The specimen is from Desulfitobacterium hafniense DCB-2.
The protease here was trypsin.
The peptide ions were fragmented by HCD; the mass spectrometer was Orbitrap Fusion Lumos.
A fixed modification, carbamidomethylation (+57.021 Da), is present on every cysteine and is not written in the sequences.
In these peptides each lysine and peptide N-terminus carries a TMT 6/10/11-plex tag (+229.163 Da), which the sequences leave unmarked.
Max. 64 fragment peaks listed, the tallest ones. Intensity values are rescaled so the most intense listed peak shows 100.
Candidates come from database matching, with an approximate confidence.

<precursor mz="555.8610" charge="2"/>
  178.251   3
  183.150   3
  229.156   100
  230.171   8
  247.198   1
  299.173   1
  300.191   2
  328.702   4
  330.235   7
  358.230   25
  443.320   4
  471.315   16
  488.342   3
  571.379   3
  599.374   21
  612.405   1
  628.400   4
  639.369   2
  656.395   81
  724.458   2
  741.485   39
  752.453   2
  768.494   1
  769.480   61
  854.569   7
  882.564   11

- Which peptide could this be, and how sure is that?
  QLQGLIPL [very high, 99%]

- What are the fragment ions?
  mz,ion
229.156,y2
230.171,cleaved tag
299.173,internal LQG
330.235,a1
358.230,b1
443.320,a2
471.315,b2
571.379,a3
599.374,b3
628.400,a4
639.369,b4-NH3
656.395,b4
741.485,a5
752.453,b5-NH3
769.480,b5
854.569,a6
882.564,b6

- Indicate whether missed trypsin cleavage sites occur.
  No.

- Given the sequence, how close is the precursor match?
  The error is +5.7 ppm, given a calculated m/z of 555.8578.

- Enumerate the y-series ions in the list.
  y2.

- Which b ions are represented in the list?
  b1, b2, b3, b4, b5 and b6.